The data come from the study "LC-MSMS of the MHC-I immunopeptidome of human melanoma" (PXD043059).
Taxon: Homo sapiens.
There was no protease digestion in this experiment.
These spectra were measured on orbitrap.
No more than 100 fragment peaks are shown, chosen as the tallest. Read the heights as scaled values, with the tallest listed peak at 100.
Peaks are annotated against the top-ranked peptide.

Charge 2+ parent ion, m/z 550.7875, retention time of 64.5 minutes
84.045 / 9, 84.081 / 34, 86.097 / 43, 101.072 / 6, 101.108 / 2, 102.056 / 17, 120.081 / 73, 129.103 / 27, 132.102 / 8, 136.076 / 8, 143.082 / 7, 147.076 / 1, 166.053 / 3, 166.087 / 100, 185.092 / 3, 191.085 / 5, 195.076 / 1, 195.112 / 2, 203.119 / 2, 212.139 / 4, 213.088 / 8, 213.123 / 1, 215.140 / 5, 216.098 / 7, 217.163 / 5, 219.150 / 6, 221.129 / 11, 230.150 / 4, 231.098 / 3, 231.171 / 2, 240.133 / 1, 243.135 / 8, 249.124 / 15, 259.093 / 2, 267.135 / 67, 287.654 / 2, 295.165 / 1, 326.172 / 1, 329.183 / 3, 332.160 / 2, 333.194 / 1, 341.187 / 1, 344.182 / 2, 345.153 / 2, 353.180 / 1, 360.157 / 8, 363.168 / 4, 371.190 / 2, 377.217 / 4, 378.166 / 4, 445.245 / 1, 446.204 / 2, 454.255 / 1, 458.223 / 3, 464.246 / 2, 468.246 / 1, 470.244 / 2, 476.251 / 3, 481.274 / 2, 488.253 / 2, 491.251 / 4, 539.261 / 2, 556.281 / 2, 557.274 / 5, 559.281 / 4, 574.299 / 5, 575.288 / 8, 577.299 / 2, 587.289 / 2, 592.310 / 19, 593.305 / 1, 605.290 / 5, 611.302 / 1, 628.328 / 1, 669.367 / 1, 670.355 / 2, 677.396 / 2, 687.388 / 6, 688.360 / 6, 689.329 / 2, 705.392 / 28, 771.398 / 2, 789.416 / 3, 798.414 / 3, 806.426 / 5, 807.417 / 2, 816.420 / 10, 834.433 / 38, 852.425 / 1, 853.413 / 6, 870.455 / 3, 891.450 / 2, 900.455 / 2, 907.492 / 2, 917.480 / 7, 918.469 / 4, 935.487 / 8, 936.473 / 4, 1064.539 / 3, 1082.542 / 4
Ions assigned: y1 +F (166.087), y2 +T (267.135), b2 +KT (230.150), b3 +F (377.217), b4 +S (464.246), b5 +Q (592.310), b6 +L (705.392), b7 +E (834.433), b8 +T (935.487), b8++ (468.246), y2-H2O (249.124), y3-H2O (378.166), y4-H2O (491.251), y7-H2O (853.413), b2-H2O (212.139), b2-NH3 (213.123), b5-H2O (574.299), b5-NH3 (575.288), b5-H2O++ (287.654), b6-H2O (687.388), b6-NH3 (688.360), b7-H2O (816.420), b8-H2O (917.480), b8-NH3 (918.469), a1 (101.108), a6 (677.396), a8 (907.492), int(ET-H2O) (213.088), int(LE-CO) (215.140), int(SQ) (216.098), int(ET) (231.098), int(LE) (243.135), int(LET-H2O) (326.172), int(SQL) (329.183), int(LET) (344.182), int(QLE-H2O) (353.180), int(FSQ) (363.168), int(QLE) (371.190), int(SQLE) (458.223), int(FSQL) (476.251), immonium E-H2O (84.045), immonium K-NH3 (84.081), immonium L/I (86.097), immonium Q (101.072), immonium E (102.056), immonium F (120.081)
Sequences that fit:
1. KTFSQLETF [very high]
Formula: C51H77N11O16; Precursor error: +5.0 ppm; Taxon: Homo sapiens; Neutral mass: 1099.560 Da; Residues whose order the peaks leave open: K1-T2